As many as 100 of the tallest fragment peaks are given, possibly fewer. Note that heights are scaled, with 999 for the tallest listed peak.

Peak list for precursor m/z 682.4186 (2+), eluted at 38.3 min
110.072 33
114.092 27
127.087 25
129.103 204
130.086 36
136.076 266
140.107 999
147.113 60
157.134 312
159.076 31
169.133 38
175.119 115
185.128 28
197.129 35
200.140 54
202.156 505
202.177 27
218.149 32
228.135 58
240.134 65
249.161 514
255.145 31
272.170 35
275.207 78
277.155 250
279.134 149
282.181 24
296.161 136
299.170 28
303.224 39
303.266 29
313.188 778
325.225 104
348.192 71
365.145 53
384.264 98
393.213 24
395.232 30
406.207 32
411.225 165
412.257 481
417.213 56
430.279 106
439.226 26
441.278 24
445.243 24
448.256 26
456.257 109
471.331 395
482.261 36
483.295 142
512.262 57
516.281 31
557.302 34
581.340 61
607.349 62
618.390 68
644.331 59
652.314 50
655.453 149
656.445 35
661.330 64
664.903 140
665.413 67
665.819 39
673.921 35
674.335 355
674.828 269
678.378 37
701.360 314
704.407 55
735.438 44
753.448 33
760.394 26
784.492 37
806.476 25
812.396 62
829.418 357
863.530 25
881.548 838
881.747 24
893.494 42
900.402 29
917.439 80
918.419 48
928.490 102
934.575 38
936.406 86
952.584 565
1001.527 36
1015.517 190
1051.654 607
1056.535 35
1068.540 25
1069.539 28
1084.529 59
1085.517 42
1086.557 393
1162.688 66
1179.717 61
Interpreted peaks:
mz,ion
147.113,y1
275.207,y2
471.331,y4
655.453,y5
784.492,y6
881.548,y7
441.278,y7++
952.584,y8
1051.654,y9
1179.717,y10
313.188,b2
412.257,b3
483.295,b4
129.103,y1-H2O
130.086,y1-NH3
863.530,y7-H2O
934.575,y8-H2O
1162.688,y10-NH3
296.161,b2-NH3
395.232,b3-NH3
157.134,a1
384.264,a3
299.170,int. QVA
325.225,int. PVK
393.213,int. PEK(+56.03)-H2O
411.225,int. PEK(+56.03)
482.261,int. APEK(+56.03)
607.349,int. PEK(+56.03)PV
735.438,int. PEK(+56.03)PVK
Candidate: K(+56.03)QVAPEK(+56.03)PVKK, fairly high
Elemental formula: C63H110N16O17
Calculated mass: 1362.8235 Da
Backbone bonds with an ion: 9 of 10
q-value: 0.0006
Protein: Activated RNA polymerase II transcriptional coactivator p15 (SUB1, P53999)
Taxon: Homo sapiens
Measured neutral mass: 1362.823 Da
Residues whose order the peaks leave open: P8-V9

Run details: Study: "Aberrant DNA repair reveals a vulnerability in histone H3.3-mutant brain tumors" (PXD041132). The sample was prepared from Homo sapiens. Experimental condition: strain: U2OS; material: cells (histone gel bands from total extract). Enzymatic digestion was performed using trypsin. Instrument used: Q Exactive HF. Fragmentation used: HCD.